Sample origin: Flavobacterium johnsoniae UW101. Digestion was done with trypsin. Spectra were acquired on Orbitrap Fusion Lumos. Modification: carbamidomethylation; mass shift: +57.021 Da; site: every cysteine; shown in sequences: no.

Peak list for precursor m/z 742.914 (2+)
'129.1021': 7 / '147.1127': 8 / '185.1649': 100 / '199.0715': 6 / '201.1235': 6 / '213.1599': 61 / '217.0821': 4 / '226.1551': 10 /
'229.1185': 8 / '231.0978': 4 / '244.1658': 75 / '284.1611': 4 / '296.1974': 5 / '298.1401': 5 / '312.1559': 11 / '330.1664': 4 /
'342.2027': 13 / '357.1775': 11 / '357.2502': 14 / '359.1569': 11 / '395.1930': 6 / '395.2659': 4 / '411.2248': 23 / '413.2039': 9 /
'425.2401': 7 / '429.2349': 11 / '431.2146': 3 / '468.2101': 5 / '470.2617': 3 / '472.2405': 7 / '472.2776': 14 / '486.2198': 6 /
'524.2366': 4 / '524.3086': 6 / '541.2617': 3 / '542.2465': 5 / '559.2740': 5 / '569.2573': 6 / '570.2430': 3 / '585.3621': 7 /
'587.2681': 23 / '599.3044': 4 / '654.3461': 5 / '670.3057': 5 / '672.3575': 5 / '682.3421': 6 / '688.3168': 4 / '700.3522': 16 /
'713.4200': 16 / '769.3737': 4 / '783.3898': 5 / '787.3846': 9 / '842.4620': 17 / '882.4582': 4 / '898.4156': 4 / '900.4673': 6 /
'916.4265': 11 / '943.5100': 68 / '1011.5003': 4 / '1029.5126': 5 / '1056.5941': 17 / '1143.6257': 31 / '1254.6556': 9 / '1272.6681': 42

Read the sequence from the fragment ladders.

Taking the precursor at m/z 742.914 with its charge of 2+, we get a neutral mass of 1483.813 Da.

y series, C-terminal residue first, counted from water plus a proton (19.018):
y1 147.1127: +128.0949 = K
y2 244.1658: +97.0531 = P
y3 357.2502: +113.0844 = L/I
y4 472.2776: +115.0274 = D
y5 585.3621: +113.0845 = L/I
y6 713.4200: +128.0579 = Q
y7 842.4620: +129.0420 = E
y8 943.5100: +101.0480 = T
y9 1056.5941: +113.0841 = L/I
y10 1143.6257: +87.0316 = S
y11 1272.6681: +129.0424 = E
From the last y ion to the intact peptide (MH+): 212.15 = possibly L/I + V

The b ladder begins at 1.007 (a proton) and is read from the N-terminus:
b2 213.1599: +212.1526 = possibly L/I + V
b3 342.2027: +129.0428 = E
b4 429.2349: +87.0322 = S
b? 900.4673: +471.2324 = a gap, left open

Putting the steps together: [gap 212.1526]ESLTEQLDLPK. This is not a full sequence. Leu and Ile weigh the same, so both are written L.

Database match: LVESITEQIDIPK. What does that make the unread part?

The gap of 212.1526 is LV, calculated 212.152.
Its calculated mass is 1483.813 Da, and the precursor gives 1483.813.

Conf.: very high, 99%
Matched peaks:
| m/z | ion |
|---|---|
| 129.1021 | y1-H2O |
| 147.1127 | y1 |
| 185.1649 | a2 |
| 199.0715 | int. ES-H2O |
| 201.1235 | int. SI |
| 213.1599 | b2 |
| 217.0821 | int. ES |
| 226.1551 | y2-H2O |
| 229.1185 | int. VE |
| 231.0978 | int. TE |
| 244.1658 | y2 |
| 312.1559 | int. ESI-H2O |
| 330.1664 | int. ESI |
| 342.2027 | b3 |
| 357.1775 | int. QID |
| 357.2502 | y3 |
| 359.1569 | int. TEQ |
| 411.2248 | b4-H2O |
| 429.2349 | b4 |
| 431.2146 | int. ESIT |
| 470.2617 | int. QIDI |
| 472.2405 | int. ITEQ |
| 472.2776 | y4 |
| 486.2198 | int. EQID |
| 524.3086 | b5-H2O |
| 585.3621 | y5 |
| 713.4200 | y6 |
| 842.4620 | y7 |
| 882.4582 | b8-H2O |
| 900.4673 | b8 |
| 943.5100 | y8 |
| 1056.5941 | y9 |
| 1143.6257 | y10 |
| 1254.6556 | y11-H2O |
| 1272.6681 | y11 |